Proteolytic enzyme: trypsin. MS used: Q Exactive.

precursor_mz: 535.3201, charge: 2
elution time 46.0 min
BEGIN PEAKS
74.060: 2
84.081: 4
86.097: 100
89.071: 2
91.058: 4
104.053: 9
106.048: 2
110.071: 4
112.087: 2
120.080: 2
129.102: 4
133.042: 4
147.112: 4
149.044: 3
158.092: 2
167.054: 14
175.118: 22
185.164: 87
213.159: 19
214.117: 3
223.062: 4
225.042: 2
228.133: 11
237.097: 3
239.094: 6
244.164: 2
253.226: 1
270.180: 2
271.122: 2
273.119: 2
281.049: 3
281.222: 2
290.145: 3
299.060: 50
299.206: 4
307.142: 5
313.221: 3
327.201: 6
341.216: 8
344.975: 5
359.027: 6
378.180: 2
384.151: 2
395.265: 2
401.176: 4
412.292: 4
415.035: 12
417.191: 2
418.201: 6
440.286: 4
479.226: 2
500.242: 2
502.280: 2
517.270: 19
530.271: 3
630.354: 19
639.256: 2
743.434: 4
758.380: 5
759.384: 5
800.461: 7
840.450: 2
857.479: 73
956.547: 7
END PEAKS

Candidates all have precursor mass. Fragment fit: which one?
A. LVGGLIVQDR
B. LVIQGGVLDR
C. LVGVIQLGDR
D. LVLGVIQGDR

A
Matching the b and y ions to the spectrum gives 13 for A, 5 for B, 7 for C and 5 for D.

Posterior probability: 0.99
Interpreted peaks: [(86.097, "imm(L/I)"), (112.087, "imm(R-NH3)"), (158.092, "y(1)-NH3"), (175.118, "y(1)"), (185.164, "a(2)"), (213.159, "b(2)"), (214.117, "int VGG"), (228.133, "int VQ"), (270.180, "b(3)"), (273.119, "y(2)-NH3"), (290.145, "y(2)"), (299.206, "a(4)"), (327.201, "b(4)"), (341.216, "int IVQ"), (401.176, "y(3)-NH3"), (412.292, "a(5)"), (418.201, "y(3)"), (440.286, "b(5)"), (500.242, "y(4)-NH3"), (517.270, "y(4)"), (630.354, "y(5)"), (743.434, "y(6)"), (800.461, "y(7)"), (840.450, "y(8)-NH3"), (857.479, "y(8)"), (956.547, "y(9)")]